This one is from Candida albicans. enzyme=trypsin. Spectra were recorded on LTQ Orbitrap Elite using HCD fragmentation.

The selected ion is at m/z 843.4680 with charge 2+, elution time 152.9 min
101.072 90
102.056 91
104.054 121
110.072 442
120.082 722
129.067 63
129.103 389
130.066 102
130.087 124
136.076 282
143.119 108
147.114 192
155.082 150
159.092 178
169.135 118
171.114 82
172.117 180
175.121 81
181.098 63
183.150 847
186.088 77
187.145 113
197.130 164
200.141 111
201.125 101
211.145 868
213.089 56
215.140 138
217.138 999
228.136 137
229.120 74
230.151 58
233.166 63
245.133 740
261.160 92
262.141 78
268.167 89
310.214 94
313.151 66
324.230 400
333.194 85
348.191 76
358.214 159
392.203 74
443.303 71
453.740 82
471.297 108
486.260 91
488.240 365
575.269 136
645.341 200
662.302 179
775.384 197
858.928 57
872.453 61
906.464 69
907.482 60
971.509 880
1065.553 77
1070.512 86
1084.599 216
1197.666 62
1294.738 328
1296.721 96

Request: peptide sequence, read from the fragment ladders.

Precursor neutral mass is 1684.921 Da (m/z 843.4680, charge state 2+).

y ladder, read from the C-terminal end, beginning with water plus a proton (19.018):
y1 147.114: +128.096 = K
y2 262.141: +115.027 = D
y4 488.240: +226.099 = a gap consistent with E + P
y5 575.269: +87.029 = S
y6 662.302: +87.033 = S
y7 775.384: +113.082 = L/I
y9 971.509: +196.125 = a gap consistent with P + V
y10 1084.599: +113.090 = L/I
y11 1197.666: +113.067 = L/I
y12 1294.738: +97.072 = P
Gap between the last y ion and the whole peptide (MH+): 391.19 = residues not identified by this step

b series read N-terminus first; origin at a proton (1.007):
b2 245.133: +244.126 = a gap consistent with F + P, or L/I + M
b3 392.203: +147.070 = F

So far the sequence reads [244.126]FPLL[196.125]LSS[226.099]DK, with masses in place of the unread parts. Read L as L or I.

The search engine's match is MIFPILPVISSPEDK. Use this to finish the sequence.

244.126: MI, 244.125 by calculation
196.125: PV, 196.121 by calculation
226.099: PE, 226.095 by calculation
Peptide mass: 1684.911 Da (calculated).

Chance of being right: 0.99
Peak identities:
147.114: y1 +K
262.141: y2 +D
488.240: y4 +PE
575.269: y5 +S
662.302: y6 +S
775.384: y7 +I
971.509: y9 +PV
486.260: y9++
1084.599: y10 +L
1197.666: y11 +I
1294.738: y12 +P
245.133: b2 +MI
392.203: b3 +F
129.103: y1-H2O
130.087: y1-NH3
217.138: a2
169.135: PV-CO internal
183.150: PI-CO internal
197.130: PV internal
201.125: IS internal
211.145: PI internal
233.166: IF-CO internal
261.160: IF internal
310.214: LPV internal
324.230: PIL internal
358.214: IFP internal
471.297: IFPI internal
102.056: imm(E)
104.054: imm(M)
120.082: imm(F)